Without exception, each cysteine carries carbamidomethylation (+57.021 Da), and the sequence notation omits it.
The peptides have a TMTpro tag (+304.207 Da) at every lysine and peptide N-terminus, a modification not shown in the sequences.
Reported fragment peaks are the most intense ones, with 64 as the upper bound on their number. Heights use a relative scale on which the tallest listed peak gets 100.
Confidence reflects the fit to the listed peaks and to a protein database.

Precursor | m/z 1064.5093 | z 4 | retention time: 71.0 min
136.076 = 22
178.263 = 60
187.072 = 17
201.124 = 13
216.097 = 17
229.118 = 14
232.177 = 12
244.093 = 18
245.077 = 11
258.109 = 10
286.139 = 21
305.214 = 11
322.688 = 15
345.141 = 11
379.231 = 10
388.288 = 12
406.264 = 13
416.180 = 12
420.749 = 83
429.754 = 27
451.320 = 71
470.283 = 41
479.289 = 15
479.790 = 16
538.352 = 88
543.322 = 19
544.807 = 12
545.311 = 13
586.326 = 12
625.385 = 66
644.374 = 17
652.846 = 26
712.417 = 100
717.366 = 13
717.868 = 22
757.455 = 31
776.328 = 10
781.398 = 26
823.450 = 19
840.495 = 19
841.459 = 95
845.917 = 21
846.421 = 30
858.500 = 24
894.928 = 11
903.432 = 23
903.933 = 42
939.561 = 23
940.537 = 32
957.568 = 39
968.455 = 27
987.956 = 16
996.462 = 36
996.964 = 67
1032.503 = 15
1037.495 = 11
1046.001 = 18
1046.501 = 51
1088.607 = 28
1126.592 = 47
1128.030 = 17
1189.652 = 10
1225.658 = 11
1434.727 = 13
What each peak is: {"y1 +K": 451.320, "y2 +S": 538.352, "y3 +S": 625.385, "y4 +S": 712.417, "y5 +E": 841.459, "y6 +V": 940.537, "y8 +GE": 1126.592, "y9 +V": 1225.658, "b1 +T": 406.264, "b2 +H": 543.322, "b3 +T": 644.374, "b3 2+": 322.688, "b4 +L": 757.455, "b4 2+": 379.231, "b5 +T": 858.500, "b5 2+": 429.754, "b6 +V": 957.568, "b6 2+": 479.289, "b7 +M": 1088.607, "b7 2+": 544.807, "b8 +T": 1189.652, "b9 2+ +D": 652.846, "b10 2+ +E": 717.366, "b11 2+ +Q": 781.398, "b12 2+ +E": 845.917, "b13 2+ +D": 903.432, "b15 2+ +EG": 996.462, "b16 2+ +V": 1046.001, "y5-H2O": 823.450, "b5-H2O": 840.495, "b5-H2O 2+": 420.749, "b6-H2O": 939.561, "b6-H2O 2+": 470.283, "b8-H2O 2+": 586.326, "b13-NH3 2+": 894.928, "b15-NH3 2+": 987.956, "b16-NH3 2+": 1037.495, "internal EG": 187.072, "internal TV": 201.124, "internal EV": 229.118, "internal DE": 245.077, "internal EQ": 258.109, "internal EGV": 286.139, "imm Y": 136.076, "tag ion": 305.214, "b6 2+ 13C": 479.790, "b7 2+ 13C": 545.311, "b10 2+ 13C": 717.868, "b12 2+ 13C": 846.421, "b13 2+ 13C": 903.933, "b15 2+ 13C": 996.964}
Putative peptide: THTLTVMTDEQEDEGVYTCVATN[Deamidated]EVGEVESSSK
Reliability: 0.55
Also possible: THTLTVMTDEQEDEGVYTCVATNEVGEVESSSK isolated at M+1 - 0.40
From protein: Titin (Ttn, A2ASS6); Residues: 32376-32408; Protein's organism: Mus musculus

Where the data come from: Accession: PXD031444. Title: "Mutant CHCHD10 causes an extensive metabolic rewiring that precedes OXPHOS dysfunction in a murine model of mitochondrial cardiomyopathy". The sample originates from Mus musculus. Enzymatic digestion was performed using trypsin. Peptides were fragmented with HCD and the spectra were recorded on Orbitrap Fusion Lumos.